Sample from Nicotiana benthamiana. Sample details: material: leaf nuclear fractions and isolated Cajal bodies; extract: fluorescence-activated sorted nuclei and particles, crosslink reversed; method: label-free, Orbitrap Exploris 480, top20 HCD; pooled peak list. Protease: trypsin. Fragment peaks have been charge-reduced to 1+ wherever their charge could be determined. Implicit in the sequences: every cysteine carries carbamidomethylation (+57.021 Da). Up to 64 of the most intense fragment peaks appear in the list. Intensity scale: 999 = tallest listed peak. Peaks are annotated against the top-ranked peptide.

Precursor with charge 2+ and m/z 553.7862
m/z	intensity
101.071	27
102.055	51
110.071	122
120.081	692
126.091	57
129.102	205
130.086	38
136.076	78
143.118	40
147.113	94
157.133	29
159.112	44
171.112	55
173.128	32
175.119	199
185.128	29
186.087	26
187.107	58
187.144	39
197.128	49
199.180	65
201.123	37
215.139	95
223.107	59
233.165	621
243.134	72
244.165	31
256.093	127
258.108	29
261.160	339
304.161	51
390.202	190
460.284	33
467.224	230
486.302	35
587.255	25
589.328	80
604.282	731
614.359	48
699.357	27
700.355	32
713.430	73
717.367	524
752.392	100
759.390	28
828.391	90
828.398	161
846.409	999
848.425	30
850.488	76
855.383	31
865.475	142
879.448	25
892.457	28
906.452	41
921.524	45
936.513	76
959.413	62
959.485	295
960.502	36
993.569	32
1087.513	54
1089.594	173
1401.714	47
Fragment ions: y1 = 175.119 | y2 = 304.161 | y3 = 467.224 | y4 = 604.282 | y5 = 717.367 | y6 = 846.409 | y7 = 959.485 | b2 = 261.160 | b3 = 390.202 | y4-17 = 587.255 | y5-18 = 699.357 | y6-18 = 828.398 | a2 = 233.165 | LE-28 internal = 215.139 | LE internal = 243.134 | imm E = 102.055 | imm H = 110.071 | imm F = 120.081 | imm Y = 136.076
Possible peptides:
  FLEIHYER (99%)
Modified residues: none
Elemental formula: C52H75N13O14
Calculated mass: 1105.5556 Da
Explained intensity: 68%
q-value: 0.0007
Precursor neutral mass: 1105.558 Da
Order taken from the database: none